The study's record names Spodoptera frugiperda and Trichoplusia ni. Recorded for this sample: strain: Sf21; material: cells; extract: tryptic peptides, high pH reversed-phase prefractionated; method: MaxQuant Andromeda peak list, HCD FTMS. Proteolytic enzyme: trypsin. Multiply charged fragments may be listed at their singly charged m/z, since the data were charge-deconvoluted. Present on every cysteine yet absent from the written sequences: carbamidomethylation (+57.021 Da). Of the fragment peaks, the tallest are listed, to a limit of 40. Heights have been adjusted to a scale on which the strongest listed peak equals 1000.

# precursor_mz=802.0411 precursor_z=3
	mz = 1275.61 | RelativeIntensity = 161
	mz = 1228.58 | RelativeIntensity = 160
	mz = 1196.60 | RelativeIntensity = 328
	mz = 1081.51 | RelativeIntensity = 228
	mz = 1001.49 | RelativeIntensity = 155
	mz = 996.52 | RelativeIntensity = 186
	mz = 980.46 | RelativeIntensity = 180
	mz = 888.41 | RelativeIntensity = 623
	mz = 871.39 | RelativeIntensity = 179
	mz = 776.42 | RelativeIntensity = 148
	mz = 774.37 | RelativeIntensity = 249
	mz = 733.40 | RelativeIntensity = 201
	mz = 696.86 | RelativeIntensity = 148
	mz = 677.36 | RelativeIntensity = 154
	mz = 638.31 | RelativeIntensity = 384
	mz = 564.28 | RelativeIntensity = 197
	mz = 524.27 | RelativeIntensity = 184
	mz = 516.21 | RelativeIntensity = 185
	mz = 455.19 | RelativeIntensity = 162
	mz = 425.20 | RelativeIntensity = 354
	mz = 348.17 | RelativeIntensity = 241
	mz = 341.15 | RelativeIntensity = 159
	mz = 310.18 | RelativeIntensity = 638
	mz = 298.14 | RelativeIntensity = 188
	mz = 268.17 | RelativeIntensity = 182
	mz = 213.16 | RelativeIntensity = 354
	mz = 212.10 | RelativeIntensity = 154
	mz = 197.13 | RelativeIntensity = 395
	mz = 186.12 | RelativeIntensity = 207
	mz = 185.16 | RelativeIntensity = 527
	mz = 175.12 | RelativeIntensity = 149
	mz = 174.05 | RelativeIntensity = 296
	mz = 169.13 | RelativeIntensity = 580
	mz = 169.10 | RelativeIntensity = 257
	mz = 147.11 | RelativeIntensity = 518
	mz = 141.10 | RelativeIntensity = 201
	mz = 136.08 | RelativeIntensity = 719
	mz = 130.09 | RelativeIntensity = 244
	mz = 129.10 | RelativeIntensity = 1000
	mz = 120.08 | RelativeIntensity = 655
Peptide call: FGKPNENTPAEW(diox)LNSYVDYK (0.25) or other (0.75)
Peak labels: 120.08 (immonium F), 129.10 (y1-H2O), 130.09 (y1-NH3), 136.08 (immonium Y), 147.11 (y1), 298.14 (internal-PAE), 310.18 (y2), 341.15 (internal-PNE), 425.20 (y3), 455.19 (internal-PNEN), 516.21 (internal-PAEW(diox)), 524.27 (y4), 774.37 (y6), 871.39 (b8-NH3), 888.41 (b8), 1001.49 (y8)